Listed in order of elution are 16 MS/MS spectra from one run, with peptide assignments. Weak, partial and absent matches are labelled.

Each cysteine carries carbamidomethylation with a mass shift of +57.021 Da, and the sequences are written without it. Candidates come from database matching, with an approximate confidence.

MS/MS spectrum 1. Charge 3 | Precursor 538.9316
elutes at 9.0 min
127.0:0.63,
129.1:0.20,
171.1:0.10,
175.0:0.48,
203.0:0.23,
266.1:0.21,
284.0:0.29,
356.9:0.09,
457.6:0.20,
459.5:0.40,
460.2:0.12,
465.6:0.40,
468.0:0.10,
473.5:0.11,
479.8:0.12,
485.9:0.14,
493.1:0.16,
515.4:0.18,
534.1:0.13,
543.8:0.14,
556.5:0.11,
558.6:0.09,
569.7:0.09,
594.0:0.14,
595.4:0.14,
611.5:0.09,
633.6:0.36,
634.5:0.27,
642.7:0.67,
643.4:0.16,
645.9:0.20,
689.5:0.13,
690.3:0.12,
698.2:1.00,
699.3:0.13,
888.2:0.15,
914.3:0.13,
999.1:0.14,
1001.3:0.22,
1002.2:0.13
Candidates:
  AMQPTTAHNEHIHK [0.99]
Elemental formula: C68H107N23O21S | Order taken from the database: P4-T5, H8-E10, H11-I12, H13-K14
Fragment annotation: 129.1 [y1-H2O], 175.0 [a2], 203.0 [b2], 266.1 [y2-H2O], 284.0 [y2], 457.6 [y7 2+], 493.1 [y8 2+], 515.4 [y13 3+], 534.1 [y4], 543.8 [y9 2+], 642.7 [y11 2+], 914.3 [y7]

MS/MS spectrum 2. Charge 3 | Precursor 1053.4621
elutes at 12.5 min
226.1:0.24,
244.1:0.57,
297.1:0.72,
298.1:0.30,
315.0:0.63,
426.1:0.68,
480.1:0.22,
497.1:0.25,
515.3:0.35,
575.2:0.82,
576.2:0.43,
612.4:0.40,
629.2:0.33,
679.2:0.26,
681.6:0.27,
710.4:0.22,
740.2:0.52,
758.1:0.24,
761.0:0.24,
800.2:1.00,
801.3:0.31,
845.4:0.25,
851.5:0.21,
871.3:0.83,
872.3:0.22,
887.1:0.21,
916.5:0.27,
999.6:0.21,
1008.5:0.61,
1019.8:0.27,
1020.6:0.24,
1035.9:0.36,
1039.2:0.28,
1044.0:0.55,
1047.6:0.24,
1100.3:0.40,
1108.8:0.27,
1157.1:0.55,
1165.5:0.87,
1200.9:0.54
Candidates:
  EANEANEANEANEANETKENDAPQPTTTR [0.98]
Elemental formula: C124H196N40O57 | Order taken from the database: E1-N3, E4-A5, N12-E13, N15-T17, K18-E19, N20-D21, P23-Q24, P25-R29
Fragment annotation: 297.1 [b3-H2O], 315.0 [b3], 426.1 [b4-H2O], 497.1 [b5-H2O], 515.3 [b5], 575.2 [y5], 629.2 [b6], 679.2 [y12 2+], 740.2 [b7-H2O], 758.1 [b7], 800.2 [y7], 801.3 [y7 iso1], 851.5 [y15 2+], 871.3 [y8], 872.3 [y8 iso1], 887.1 [y16 2+], 1008.5 [y18 2+], 1044.0 [y19 2+], 1047.6 [precursor-H2O 3+], 1100.3 [y10], 1108.8 [y20 2+], 1165.5 [y21 2+], 1200.9 [y22 2+]

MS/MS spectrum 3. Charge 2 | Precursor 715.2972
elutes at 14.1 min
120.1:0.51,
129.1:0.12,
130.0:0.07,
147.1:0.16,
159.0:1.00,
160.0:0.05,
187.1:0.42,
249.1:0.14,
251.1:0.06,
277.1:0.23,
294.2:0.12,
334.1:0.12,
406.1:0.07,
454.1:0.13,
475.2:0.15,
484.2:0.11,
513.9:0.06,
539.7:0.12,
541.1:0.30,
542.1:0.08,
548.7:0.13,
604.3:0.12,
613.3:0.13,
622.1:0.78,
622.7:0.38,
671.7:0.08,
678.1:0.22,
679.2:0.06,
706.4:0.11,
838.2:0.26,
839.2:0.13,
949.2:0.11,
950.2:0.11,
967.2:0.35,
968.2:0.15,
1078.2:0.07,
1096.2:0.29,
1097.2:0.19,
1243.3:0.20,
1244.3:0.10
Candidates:
  SVFEECHSCFK [0.99]
Elemental formula: C61H88N16O20S2 | Order taken from the database: none
Fragment annotation: 120.1 [Imm-F], 129.1 [y1-H2O], 147.1 [y1], 159.0 [a2], 187.1 [b2], 277.1 [y2-NH3], 294.2 [y2], 334.1 [b3], 454.1 [y3], 475.2 [y7-H2O 2+], 484.2 [y7 2+], 539.7 [y8-H2O 2+], 541.1 [y4], 542.1 [y4 iso1], 548.7 [y8 2+], 613.3 [y9-H2O 2+], 622.1 [y9 2+], 671.7 [y10 2+], 678.1 [y5], 679.2 [y5 iso1], 706.4 [precursor-H2O 2+], 838.2 [y6], 839.2 [y6 iso1], 949.2 [y7-H2O], 950.2 [y7-NH3], 967.2 [y7], 968.2 [y7 iso1], 1078.2 [y8-H2O], 1096.2 [y8], 1097.2 [y8 iso1], 1243.3 [y9], 1244.3 [y9 iso1]

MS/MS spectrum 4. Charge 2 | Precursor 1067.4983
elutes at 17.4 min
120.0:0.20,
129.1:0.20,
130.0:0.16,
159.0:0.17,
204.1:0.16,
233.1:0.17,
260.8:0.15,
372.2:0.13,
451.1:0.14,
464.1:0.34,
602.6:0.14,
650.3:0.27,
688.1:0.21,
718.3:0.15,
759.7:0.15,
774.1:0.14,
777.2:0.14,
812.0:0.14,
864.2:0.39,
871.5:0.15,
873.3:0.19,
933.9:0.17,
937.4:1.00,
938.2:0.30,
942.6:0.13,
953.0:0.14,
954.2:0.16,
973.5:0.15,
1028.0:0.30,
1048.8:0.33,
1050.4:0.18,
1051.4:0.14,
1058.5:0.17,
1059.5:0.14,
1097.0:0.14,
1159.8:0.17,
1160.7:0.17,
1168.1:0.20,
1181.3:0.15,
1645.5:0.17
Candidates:
  FLPVTEEHPTGNCTSPYGK [0.90]
Elemental formula: C94H140N24O31S | Order taken from the database: F1-L2, P3-H8, T10-N12, C13-S15, P16-Y17, G18-K19
Fragment annotation: 129.1 [y1-H2O], 204.1 [y2], 233.1 [a2], 464.1 [y4], 812.0 [y7], 937.4 [y17 2+], 1050.4 [b9], 1051.4 [b9 iso1], 1058.5 [precursor-H2O 2+], 1181.3 [y11]

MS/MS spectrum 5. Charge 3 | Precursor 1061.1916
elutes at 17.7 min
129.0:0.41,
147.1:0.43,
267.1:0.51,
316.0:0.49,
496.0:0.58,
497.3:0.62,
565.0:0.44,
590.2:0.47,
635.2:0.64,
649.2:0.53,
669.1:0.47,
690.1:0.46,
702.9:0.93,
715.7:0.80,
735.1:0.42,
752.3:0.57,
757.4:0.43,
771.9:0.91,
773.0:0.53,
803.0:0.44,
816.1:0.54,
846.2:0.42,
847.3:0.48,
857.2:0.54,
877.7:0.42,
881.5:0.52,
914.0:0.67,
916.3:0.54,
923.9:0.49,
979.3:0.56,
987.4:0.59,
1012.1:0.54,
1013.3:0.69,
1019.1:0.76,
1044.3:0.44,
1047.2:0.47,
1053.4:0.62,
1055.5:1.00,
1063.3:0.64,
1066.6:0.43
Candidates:
  KSQVFSTASDNQHTVTIQVYEGERPMTK [0.60]
Fragment annotation: 147.1 [y1], 590.2 [b5], 816.1 [b15 2+], 914.0 [y24 3+ or b17-H2O 2+], 987.4 [b18 2+], 1055.5 [precursor-H2O 3+]

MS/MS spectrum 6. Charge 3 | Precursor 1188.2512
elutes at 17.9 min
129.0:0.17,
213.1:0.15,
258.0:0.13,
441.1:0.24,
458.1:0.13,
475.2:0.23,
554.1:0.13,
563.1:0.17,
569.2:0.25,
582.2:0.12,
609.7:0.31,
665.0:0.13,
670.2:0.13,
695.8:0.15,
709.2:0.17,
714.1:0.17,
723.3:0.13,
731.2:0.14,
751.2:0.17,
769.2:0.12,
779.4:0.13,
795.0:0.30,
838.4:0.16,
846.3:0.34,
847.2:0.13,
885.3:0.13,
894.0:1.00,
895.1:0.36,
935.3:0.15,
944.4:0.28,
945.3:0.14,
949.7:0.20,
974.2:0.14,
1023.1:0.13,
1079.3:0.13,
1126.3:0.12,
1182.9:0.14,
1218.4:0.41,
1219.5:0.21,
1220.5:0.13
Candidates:
  TSPDGPTIKPQPTQQVTPSQQQPFQDQQQAEK [0.90]
Elemental formula: C152H240N44O55 | Order taken from the database: T1-G5, P6-I8, K9-V16, P18-Q22, P23-F24, Q29-K32
Fragment annotation: 129.0 [y1-H2O], 258.0 [a3 or y2-H2O], 458.1 [b5], 475.2 [y4], 609.7 [y10 2+], 731.2 [y6], 751.2 [b8-H2O], 769.2 [b8], 838.4 [b16 2+], 846.3 [y7], 847.2 [y7 iso1], 894.0 [y15 2+], 935.3 [y16-H2O 2+], 944.4 [y16 2+], 974.2 [y8], 1218.4 [y10]

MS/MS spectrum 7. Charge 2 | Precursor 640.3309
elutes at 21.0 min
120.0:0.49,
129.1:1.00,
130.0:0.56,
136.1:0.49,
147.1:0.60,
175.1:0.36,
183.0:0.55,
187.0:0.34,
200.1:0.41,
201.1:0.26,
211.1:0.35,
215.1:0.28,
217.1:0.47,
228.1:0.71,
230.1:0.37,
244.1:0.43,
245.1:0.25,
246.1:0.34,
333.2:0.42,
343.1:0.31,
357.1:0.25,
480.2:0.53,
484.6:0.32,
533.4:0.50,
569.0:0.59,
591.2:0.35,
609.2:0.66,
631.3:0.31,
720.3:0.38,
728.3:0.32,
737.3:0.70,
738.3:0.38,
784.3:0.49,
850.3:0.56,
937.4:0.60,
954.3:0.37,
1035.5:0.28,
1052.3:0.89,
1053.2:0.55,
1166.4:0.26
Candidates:
  LNDSLQEFSVK [0.99]
Elemental formula: C56H90N14O20 | Order taken from the database: none
Fragment annotation: 120.0 [Imm-F], 147.1 [y1], 200.1 [a2], 211.1 [b2-NH3], 228.1 [b2], 246.1 [y2], 333.2 [y3], 343.1 [b3], 480.2 [y4], 609.2 [y5], 631.3 [precursor-H2O 2+], 737.3 [y6], 738.3 [y6 iso1], 850.3 [y7], 937.4 [y8], 1035.5 [y9-NH3], 1052.3 [y9], 1053.2 [y9 iso1], 1166.4 [y10]

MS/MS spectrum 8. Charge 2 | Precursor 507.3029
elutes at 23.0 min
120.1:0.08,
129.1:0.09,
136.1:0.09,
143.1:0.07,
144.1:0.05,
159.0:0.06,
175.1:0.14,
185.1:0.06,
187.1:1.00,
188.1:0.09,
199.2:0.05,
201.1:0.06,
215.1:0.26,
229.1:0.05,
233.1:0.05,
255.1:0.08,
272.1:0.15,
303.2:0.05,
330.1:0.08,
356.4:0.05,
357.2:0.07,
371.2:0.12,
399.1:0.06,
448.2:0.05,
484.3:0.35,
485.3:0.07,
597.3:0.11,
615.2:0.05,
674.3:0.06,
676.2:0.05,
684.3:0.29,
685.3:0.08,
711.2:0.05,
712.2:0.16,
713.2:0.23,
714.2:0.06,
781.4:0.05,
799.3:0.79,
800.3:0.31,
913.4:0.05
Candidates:
  TLDSILVPR [0.99]
Elemental formula: C45H80N12O14 | Order taken from the database: T1-L2
Fragment annotation: 175.1 [y1], 187.1 [a2], 215.1 [b2], 255.1 [y2-NH3], 272.1 [y2], 330.1 [b3], 371.2 [y3], 399.1 [b4-H2O], 484.3 [y4], 485.3 [y4 iso1], 597.3 [y5], 615.2 [a6], 684.3 [y6], 685.3 [y6 iso1], 781.4 [y7-H2O], 799.3 [y7], 800.3 [y7 iso1]

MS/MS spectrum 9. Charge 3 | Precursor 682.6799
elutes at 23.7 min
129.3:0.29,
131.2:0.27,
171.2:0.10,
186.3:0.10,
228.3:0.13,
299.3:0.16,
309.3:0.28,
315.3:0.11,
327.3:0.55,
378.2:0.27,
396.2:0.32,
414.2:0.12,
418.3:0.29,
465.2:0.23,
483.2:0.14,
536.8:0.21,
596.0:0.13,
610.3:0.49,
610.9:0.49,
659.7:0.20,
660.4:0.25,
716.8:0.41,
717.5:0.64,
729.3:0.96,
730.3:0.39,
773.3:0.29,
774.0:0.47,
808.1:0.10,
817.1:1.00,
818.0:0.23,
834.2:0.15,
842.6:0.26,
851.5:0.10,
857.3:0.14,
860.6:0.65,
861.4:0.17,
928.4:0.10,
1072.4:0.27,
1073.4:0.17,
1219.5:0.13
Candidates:
  [-17.0265]-QGGTSSLNVFGSAKPVDTAAR [0.99]
Elemental formula: C87H140N26O31 | Order taken from the database: Q1-T4, N8-V9, G11-S12, P15-D17, T18-R21
Fragment annotation: 228.3 [y2-H2O], 299.3 [y3-H2O or a4], 309.3 [b4-H2O], 327.3 [b4], 396.2 [b5-H2O], 414.2 [b5], 418.3 [y4], 483.2 [b6-H2O], 536.8 [y11 2+], 610.3 [y12 2+], 659.7 [y13 2+ or b14 2+], 716.8 [y14 2+], 729.3 [y7], 730.3 [y7 iso1], 773.3 [y15 2+], 808.1 [y16-H2O 2+], 817.1 [y16 2+], 851.5 [y17-H2O 2+], 857.3 [y8], 860.6 [y17 2+], 928.4 [y9], 1072.4 [y11], 1073.4 [y11 iso1], 1219.5 [y12]

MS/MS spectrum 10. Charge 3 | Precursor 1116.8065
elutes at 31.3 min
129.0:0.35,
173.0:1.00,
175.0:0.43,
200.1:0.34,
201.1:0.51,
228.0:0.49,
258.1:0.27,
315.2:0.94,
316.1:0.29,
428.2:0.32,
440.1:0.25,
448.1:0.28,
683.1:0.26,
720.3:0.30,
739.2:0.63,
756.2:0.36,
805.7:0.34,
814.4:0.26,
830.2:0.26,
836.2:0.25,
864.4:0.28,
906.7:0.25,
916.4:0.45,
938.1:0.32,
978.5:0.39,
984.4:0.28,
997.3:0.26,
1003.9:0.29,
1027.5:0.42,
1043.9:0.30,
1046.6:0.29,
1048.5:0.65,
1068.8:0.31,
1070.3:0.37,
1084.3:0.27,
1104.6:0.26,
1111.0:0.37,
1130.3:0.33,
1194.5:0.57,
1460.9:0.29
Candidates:
  TVNLGEDTMYEAGDLEHLDDGDDSFSAFER [0.90]
Elemental formula: C141H206N36O57S | Order taken from the database: T1-V2, G5-T8, Y10-E11, A12-G13, D14-H17, L18-D20, G21-S24, F25-E29
Fragment annotation: 173.0 [a2], 175.0 [y1], 201.1 [b2], 315.2 [b3], 428.2 [b4], 756.2 [y6], 805.7 [b15 2+ or y14 2+], 830.2 [b8], 906.7 [y24-H2O 3+ or y24-NH3 3+], 938.1 [b17 2+], 984.4 [y17 2+], 1003.9 [y18-H2O 2+], 1043.9 [b19-NH3 2+ or b19-H2O 2+], 1048.5 [y19 2+], 1111.0 [precursor-H2O 3+], 1130.3 [y10], 1194.5 [y21 2+], 1460.9 [y26 2+]

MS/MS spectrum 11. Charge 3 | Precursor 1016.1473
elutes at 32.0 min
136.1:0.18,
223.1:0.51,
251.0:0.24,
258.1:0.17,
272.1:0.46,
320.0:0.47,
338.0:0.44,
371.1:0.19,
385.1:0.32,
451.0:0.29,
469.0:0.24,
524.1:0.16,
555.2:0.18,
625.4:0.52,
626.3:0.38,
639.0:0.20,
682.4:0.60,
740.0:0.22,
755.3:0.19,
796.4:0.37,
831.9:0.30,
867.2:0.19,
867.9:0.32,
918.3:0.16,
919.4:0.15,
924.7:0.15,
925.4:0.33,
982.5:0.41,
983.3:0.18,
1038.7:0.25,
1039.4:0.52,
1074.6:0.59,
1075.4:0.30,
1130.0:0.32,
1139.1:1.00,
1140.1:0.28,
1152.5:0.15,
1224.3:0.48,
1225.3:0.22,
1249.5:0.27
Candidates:
  SYSMMGIEALDDAALDGGPPHYEAGIIPR [0.99]
Elemental formula: C133H204N34O44S2 | Order taken from the database: S1-Y2, G6-I7, P20-H21, G25-I26, P28-R29
Fragment annotation: 136.1 [Imm-Y], 223.1 [a2], 251.0 [b2], 272.1 [y2], 320.0 [b3-H2O], 338.0 [b3], 385.1 [y3], 451.0 [b4-H2O], 469.0 [b4], 555.2 [y5], 625.4 [y11 2+], 626.3 [y6], 639.0 [b6-H2O], 682.4 [y13 2+], 740.0 [y14 2+], 755.3 [y7], 796.4 [y15 2+], 831.9 [y16 2+], 867.9 [y17 2+], 918.3 [y8], 925.4 [y18 2+], 982.5 [y19 2+], 1039.4 [y20 2+], 1074.6 [y21 2+], 1139.1 [y22 2+], 1152.5 [y10], 1224.3 [y24 2+], 1249.5 [y11]

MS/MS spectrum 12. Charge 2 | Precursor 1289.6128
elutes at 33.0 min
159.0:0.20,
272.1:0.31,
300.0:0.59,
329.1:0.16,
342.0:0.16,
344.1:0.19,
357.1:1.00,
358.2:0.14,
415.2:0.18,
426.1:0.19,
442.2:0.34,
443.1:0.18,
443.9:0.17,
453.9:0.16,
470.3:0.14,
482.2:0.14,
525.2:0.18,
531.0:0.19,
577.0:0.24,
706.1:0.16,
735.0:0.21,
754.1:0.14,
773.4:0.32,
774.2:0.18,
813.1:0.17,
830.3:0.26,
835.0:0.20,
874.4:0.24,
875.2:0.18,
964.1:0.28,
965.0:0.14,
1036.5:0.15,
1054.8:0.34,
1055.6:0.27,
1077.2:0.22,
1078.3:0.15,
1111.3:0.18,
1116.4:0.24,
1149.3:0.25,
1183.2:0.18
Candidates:
  WIGLPANSTETFLALEEENCQR [0.90]
Elemental formula: C112H172N30O38S | Order taken from the database: W1-I2, P5-A14, N19-R22
Fragment annotation: 272.1 [a2], 300.0 [b2], 329.1 [a3], 357.1 [b3], 358.2 [b3 iso1], 442.2 [a4], 470.3 [b4], 577.0 [y4], 706.1 [y5], 735.0 [b7-NH3], 835.0 [y6], 964.1 [y7], 965.0 [y7 iso1], 1054.8 [y18 2+], 1077.2 [y8], 1078.3 [y8 iso1], 1111.3 [y19 2+]

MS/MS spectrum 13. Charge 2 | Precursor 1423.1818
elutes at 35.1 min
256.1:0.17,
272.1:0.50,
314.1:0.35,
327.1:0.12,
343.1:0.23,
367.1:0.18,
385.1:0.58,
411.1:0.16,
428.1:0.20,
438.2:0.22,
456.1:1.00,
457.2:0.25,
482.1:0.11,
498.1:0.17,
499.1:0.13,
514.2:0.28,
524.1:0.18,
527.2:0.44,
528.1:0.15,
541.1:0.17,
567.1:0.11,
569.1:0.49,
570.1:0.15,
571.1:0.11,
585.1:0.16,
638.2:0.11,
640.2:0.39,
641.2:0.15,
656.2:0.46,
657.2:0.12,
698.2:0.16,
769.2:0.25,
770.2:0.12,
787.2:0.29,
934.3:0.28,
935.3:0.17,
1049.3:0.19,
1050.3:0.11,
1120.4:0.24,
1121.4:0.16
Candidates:
  AAIEALAEPTDEQLAAMADFGTDELPR [0.90]
Elemental formula: C122H193N31O45S | Order taken from the database: A1-I3, E4-A5, E8-M17, G21-D23, E24-L25, P26-R27
Fragment annotation: 256.1 [b3], 272.1 [y2], 367.1 [b4-H2O or y3-H2O], 385.1 [y3 or b4], 428.1 [a5], 438.2 [b5-H2O], 456.1 [b5], 457.2 [b5 iso1], 514.2 [y4], 541.1 [a6], 569.1 [b6], 570.1 [b6 iso1], 640.2 [b7], 641.2 [b7 iso1], 769.2 [b8 or y7-H2O], 787.2 [y7], 934.3 [y8], 935.3 [y8 iso1], 1049.3 [y9], 1050.3 [y9 iso1], 1120.4 [y10], 1121.4 [y10 iso1]

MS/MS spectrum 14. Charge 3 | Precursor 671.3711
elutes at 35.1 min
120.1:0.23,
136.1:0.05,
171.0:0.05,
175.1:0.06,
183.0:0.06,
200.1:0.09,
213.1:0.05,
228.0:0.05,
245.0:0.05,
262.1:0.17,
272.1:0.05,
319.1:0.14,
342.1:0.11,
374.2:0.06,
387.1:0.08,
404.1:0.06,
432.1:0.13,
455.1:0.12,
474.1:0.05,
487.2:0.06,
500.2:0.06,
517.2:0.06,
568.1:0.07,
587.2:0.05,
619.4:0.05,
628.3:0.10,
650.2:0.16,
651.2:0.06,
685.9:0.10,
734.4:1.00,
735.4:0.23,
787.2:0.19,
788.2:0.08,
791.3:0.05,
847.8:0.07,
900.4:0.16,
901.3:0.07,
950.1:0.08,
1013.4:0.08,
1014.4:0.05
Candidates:
  IGFNIPDELLLHYLAQR [0.99]
Elemental formula: C94H146N24O25 | Order taken from the database: E8-L9, A15-Q16
Fragment annotation: 120.1 [Imm-F], 136.1 [Imm-Y], 171.0 [b2], 175.1 [y1], 374.2 [y3], 404.1 [a4], 432.1 [b4], 487.2 [y4], 500.2 [b9 2+], 517.2 [a5], 619.4 [y10-H2O 2+], 628.3 [y10 2+], 650.2 [y5], 651.2 [y5 iso1], 685.9 [y11 2+], 734.4 [y12 2+], 787.2 [y6], 788.2 [y6 iso1], 791.3 [y13 2+], 847.8 [y14 2+], 900.4 [y7], 901.3 [y7 iso1], 950.1 [y16 2+], 1013.4 [y8], 1014.4 [y8 iso1]

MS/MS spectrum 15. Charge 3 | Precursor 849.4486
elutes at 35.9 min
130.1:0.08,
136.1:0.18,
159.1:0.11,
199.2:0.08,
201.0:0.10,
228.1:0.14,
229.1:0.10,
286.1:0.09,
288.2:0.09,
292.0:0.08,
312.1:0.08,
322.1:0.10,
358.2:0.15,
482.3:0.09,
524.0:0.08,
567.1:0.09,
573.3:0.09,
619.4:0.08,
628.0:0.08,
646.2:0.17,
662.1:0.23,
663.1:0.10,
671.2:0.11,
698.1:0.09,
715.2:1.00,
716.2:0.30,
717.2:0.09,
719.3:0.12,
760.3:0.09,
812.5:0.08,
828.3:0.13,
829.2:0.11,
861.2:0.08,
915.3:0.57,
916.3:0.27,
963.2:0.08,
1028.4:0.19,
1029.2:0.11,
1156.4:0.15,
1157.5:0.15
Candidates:
  WYQALSTITQVVQISLPNTNNR [0.90]
Elemental formula: C113H180N32O35 | Order taken from the database: W1-L5, S6-I8, T9-V11, P17-R22
Fragment annotation: 358.2 [y6 2+], 482.3 [b8 2+], 619.4 [y11-H2O 2+], 628.0 [y11 2+], 646.2 [b11 2+], 662.1 [b5], 663.1 [b5 iso1], 698.1 [y6-NH3], 715.2 [y6], 716.2 [y6 iso1], 760.3 [b13 2+], 828.3 [y7], 915.3 [y8], 916.3 [y8 iso1], 963.2 [b8], 1028.4 [y9], 1029.2 [y9 iso1], 1156.4 [y10]

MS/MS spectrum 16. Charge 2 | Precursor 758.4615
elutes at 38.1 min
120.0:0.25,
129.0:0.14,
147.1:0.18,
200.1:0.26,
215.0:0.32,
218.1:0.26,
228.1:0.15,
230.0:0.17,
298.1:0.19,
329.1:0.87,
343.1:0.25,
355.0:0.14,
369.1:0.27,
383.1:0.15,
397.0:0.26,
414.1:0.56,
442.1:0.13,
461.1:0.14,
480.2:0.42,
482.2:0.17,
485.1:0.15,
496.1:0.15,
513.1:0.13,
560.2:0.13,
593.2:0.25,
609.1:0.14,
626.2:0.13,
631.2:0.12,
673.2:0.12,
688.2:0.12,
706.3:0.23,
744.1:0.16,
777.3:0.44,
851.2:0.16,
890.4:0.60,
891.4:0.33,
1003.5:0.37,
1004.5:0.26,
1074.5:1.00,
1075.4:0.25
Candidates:
  VDNIALLALIYVAK [0.99]
Elemental formula: C72H122N16O19 | Order taken from the database: V1-D2, Y11-V12
Fragment annotation: 129.0 [y1-H2O], 147.1 [y1], 200.1 [y2-H2O], 215.0 [b2], 218.1 [y2], 329.1 [b3], 414.1 [a4], 442.1 [b4], 480.2 [y4], 485.1 [a5], 496.1 [b5-NH3], 513.1 [b5], 593.2 [y5], 609.1 [b6-NH3], 626.2 [b6], 688.2 [y6-H2O], 706.3 [y6], 777.3 [y7], 890.4 [y8], 891.4 [y8 iso1], 1003.5 [y9], 1004.5 [y9 iso1], 1074.5 [y10], 1075.4 [y10 iso1]

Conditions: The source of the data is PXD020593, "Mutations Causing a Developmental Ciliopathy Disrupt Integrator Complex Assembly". Species listed for the study: Drosophila melanogaster and Homo sapiens. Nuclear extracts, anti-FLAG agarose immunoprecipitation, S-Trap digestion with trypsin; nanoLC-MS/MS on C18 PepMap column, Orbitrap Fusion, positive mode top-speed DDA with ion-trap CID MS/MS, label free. The sample: strain: S2. Enzymatic digestion was performed using trypsin. For these measurements the instrument was Orbitrap Fusion. Low-resolution MS/MS; allow 0.5 m/z on fragment masses.